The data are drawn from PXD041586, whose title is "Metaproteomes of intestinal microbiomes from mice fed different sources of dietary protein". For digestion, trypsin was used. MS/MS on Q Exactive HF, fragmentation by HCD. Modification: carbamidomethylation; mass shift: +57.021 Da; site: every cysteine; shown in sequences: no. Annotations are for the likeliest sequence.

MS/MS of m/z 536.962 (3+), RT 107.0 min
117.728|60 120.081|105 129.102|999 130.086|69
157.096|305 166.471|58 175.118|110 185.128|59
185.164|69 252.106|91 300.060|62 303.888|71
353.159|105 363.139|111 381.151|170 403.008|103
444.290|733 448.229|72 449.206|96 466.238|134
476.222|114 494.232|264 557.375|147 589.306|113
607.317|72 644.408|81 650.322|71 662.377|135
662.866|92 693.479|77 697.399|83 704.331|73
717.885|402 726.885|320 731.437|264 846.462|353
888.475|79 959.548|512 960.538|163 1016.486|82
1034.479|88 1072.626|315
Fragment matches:
175.118  y1+
444.290  y4+
557.375  y5+
644.408  y6+
731.437  y7+
846.462  y8+
959.548  y9+
1072.626  y10+
662.377  y13++
726.885  y14++
157.096  b2+
650.322  b7+
717.885  b15++
1034.479  b11-H2O+
129.102  a2+
252.106  internal GGH
381.151  internal EGGH
Sequences that fit:
* GVEGGHLIDSSLGVLR - firm
Molecular formula: C69H117N21O23
Share of listed intensity explained: 68%
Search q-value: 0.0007
Measured neutral mass: 1607.864 Da
Order not fixed by the main ion series: G1-V2, G4-H6, G13-L15